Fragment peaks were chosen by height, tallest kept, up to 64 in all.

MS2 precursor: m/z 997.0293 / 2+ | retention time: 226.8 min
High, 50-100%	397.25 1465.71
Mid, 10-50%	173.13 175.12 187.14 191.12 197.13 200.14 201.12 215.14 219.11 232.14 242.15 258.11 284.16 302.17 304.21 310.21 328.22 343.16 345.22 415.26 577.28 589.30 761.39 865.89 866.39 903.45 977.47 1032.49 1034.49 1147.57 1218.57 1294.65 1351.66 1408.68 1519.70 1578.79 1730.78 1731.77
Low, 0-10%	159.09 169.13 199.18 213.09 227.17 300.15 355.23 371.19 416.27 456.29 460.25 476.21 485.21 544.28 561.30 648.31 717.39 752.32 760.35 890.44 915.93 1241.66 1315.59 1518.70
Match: SITIIGGGFLGSELAC(cm)ALGR
Posterior probability: 99%
Modifications: carboxymethylation on C16
Theoretical neutral mass: 1992.0350 Da
Precursor mass error: +4.5 ppm
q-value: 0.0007
Source protein: Apoptosis-inducing factor 1, mitochondrial (AIFM1, U3EW82)
Residues: 301-320
Species: Callithrix jacchus
Measured neutral mass: 1992.044 Da
Order not shown by the fragments: S1-I2, C16-A17
Peak labels: 175.12 -> y1, 232.14 -> y2, 345.22 -> y3, 577.28 -> y5, 648.31 -> y6, 761.39 -> y7, 890.44 -> y8, 977.47 -> y9, 1034.49 -> y10, 1147.57 -> y11, 1294.65 -> y12, 1351.66 -> y13, 1408.68 -> y14, 1465.71 -> y15, 1578.79 -> y16, 201.12 -> b2, 302.17 -> b3, 415.26 -> b4, 284.16 -> b3-H2O, 397.25 -> b4-H2O, 173.13 -> a2, 187.14 -> int. IT-CO, 197.13 -> int. IT-H2O, 199.18 -> int. II-CO, 215.14 -> int. IT, 227.17 -> int. II, 242.15 -> int. ALG, 310.21 -> int. ITI-H2O, 328.22 -> int. ITI

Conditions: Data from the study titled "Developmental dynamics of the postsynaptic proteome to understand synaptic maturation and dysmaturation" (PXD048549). Organisms in this study: Callithrix jacchus and Mus musculus. Sample conditions: health: normal; time: adult; extract: postsynaptic density fraction. Digestion was done with trypsin. The spectra come from Q Exactive HF-X, and fragmentation was by HCD.